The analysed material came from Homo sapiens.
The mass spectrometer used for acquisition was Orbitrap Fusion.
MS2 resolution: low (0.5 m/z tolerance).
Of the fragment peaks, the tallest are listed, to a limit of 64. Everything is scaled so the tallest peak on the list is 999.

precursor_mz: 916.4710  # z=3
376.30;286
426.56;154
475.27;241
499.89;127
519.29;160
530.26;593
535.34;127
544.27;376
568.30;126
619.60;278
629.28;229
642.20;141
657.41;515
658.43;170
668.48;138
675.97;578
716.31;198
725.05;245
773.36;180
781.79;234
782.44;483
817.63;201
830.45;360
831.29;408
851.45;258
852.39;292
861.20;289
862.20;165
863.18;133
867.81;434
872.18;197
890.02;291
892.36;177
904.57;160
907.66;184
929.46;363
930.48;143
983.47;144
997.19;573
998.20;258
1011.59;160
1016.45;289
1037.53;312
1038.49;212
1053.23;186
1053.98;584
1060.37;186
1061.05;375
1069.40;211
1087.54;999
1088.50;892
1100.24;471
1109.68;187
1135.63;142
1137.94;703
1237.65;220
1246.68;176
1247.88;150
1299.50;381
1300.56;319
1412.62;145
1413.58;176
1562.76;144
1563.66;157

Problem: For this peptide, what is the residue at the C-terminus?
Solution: Lysine, symbol K.

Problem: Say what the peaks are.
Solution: 376.30 is y1, 642.20 is y3, 892.36 is y5, 1135.63 is y8, 568.30 is y8 2+, 668.48 is y10 2+, 725.05 is y11 2+, 1563.66 is y12, 782.44 is y12 2+, 831.29 is y13 2+, 1109.68 is y20 2+, 530.26 is b4, 629.28 is b5, 716.31 is b6, 773.36 is b7, 830.45 is b8, 929.46 is b9, 1087.54 is b11, 1299.50 is b13, 1412.62 is b14, 997.19 is b20 2+, 1053.98 is b21 2+, 657.41 is y4-H3PO4, 851.45 is y6-H3PO4, 1037.53 is y8-H3PO4, 519.29 is y8-H3PO4 2+, 1237.65 is y10-H3PO4, 675.97 is y11-H3PO4 2+, 817.63 is y14-H3PO4 2+, 861.20 is y15-H3PO4 2+, 1137.94 is b23-H3PO4 2+, 475.27 is y2 or y6 2+, 544.27 is y3-H3PO4 or b11 2+, 1016.45 is b10 or y18 2+, 658.43 is y4-H3PO4 isotope, 930.48 is b9 isotope, 1038.49 is y8-H3PO4 isotope, 1300.56 is b13 isotope

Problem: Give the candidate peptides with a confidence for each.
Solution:
* (tmt)-GGADVSGGVSAPDISLGEGHLS(ph)VK(tmt) [0.99]

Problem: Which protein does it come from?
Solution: Neuroblast differentiation-associated protein AHNAK (AHNAK, Q09666), residues 5568 to 5591.